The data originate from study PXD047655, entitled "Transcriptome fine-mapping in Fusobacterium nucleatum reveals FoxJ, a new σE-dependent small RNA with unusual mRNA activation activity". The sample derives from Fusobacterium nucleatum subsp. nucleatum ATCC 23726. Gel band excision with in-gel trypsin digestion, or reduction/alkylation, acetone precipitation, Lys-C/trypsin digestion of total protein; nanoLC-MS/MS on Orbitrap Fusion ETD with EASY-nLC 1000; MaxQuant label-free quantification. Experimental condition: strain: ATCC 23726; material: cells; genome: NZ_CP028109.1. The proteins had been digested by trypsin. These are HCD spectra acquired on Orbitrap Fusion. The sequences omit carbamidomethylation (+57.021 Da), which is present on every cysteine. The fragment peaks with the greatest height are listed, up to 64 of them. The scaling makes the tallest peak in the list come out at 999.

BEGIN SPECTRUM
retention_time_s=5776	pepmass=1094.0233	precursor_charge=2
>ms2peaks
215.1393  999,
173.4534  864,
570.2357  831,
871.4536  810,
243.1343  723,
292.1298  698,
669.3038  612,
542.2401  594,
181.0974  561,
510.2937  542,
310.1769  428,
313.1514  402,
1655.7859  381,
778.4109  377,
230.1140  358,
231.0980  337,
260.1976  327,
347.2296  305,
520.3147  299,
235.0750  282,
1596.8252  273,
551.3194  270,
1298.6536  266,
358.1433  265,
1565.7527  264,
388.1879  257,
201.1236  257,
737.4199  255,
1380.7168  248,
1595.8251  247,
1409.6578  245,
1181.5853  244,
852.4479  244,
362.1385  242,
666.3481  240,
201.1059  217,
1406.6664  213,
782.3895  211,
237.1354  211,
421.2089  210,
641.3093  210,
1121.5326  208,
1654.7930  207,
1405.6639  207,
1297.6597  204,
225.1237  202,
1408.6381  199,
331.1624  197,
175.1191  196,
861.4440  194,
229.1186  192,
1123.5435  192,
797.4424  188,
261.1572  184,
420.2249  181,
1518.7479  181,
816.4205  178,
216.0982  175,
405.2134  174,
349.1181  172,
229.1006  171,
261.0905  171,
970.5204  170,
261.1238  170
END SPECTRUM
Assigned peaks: 231.0980 = b2, 310.1769 = y2, 362.1385 = b3, 420.2249 = y3-H2O, 421.2089 = y3-NH3, 542.2401 = a5, 551.3194 = y4, 570.2357 = b5, 641.3093 = a6, 666.3481 = y5, 669.3038 = b6, 782.3895 = b7, 1405.6639 = y11, 1406.6664 = y11 M+1, 1518.7479 = y12
Sequence: TEMAHVLGYENYIDLQYK
Chance of being right: 99%
Mods: none | Matched intensity: 25% | Cleavages seen: 8 of 17 | From protein: Oligoendopeptidase, M3 family (HMPREF0397_0887, D5RCF2) | Protein positions: 203-220